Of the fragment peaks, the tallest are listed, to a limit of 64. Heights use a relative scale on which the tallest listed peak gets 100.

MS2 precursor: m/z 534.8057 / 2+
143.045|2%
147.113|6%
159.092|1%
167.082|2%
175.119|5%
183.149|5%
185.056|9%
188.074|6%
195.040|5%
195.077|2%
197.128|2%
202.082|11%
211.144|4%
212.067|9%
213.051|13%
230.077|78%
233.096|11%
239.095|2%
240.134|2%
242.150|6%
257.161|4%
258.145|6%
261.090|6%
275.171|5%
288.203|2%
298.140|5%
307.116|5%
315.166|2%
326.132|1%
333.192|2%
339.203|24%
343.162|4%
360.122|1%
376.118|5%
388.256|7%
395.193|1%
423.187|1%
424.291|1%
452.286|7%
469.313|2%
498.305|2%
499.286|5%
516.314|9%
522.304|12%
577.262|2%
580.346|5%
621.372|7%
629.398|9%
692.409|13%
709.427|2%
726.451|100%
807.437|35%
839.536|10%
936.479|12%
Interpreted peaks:
147.113 → y1
183.149 → internal-LP-CO
202.082 → a2
211.144 → internal-LP
212.067 → b2-H2O
213.051 → b2-NH3
230.077 → b2
242.150 → internal-IQ
257.161 → y2-H2O
258.145 → y2-NH3
275.171 → y2
315.166 → a3
326.132 → b3-NH3
339.203 → internal-PIQ
343.162 → b3
388.256 → y3
423.187 → b4-NH3
452.286 → internal-LPIQ
498.305 → y4-H2O
499.286 → y4-NH3
516.314 → y4
580.346 → internal-PIQIQ
629.398 → y5
709.427 → y6-NH3
726.451 → y6
839.536 → y7
Top hit: DNLPIQIQK (prob. 99%)
Modified residues: none | Elemental formula: C47H81N13O15 | Calculated mass: 1067.5975 Da | Protein's organism: Mus musculus | Observed mass: 1067.597 Da | Residues whose order the peaks leave open: D1-N2

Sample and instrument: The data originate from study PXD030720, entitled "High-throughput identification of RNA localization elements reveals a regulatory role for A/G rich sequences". Sample: Mus musculus. Conditions of this sample: material: RNA pull-down eluate from differentiated neuronal cell lysate; extract: desthiobiotinylated RNA affinity purification. The peptides result from digestion with trypsin. Acquisition was done on Q Exactive HF. The software merged each recognised isotope cluster into one peak at charge 1.